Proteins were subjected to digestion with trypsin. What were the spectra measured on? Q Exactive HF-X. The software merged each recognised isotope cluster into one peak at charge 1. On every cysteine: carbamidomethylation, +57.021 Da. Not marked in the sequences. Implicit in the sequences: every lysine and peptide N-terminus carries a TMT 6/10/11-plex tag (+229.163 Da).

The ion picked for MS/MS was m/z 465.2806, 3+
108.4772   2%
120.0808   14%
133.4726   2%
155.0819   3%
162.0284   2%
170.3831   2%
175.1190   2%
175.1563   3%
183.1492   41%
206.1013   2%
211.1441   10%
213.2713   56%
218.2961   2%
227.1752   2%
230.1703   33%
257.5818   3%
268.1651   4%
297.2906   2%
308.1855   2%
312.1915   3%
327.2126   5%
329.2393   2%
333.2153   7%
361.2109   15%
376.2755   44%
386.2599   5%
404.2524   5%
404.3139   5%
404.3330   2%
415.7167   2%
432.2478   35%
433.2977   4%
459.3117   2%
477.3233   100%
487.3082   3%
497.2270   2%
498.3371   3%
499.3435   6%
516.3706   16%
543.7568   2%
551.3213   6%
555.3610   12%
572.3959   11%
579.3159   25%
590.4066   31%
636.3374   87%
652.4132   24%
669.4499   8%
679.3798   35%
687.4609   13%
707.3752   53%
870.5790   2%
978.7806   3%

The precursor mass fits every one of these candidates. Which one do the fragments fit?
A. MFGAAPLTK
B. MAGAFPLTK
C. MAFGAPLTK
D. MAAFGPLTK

Candidate C. Matched b and y ion counts: 7 for A, 7 for B, 9 for C and 7 for D.

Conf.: high, 99%
Explained peaks:
477.3233 → y2+
636.3374 → b4+
707.3752 → b5+
376.2755 → y1+
183.1492 → internal-PL-CO
432.2478 → b2+
679.3798 → a5+
230.1703 → whole tag
590.4066 → y3+
579.3159 → b3+
361.2109 → b1+
120.0808 → F immonium
687.4609 → y4+
572.3959 → y3-H2O+
211.1441 → internal-PL
669.4499 → y4-H2O+
333.2153 → a1+
551.3213 → a3+
404.2524 → a2+
312.1915 → internal-PLT
459.3117 → y2-H2O+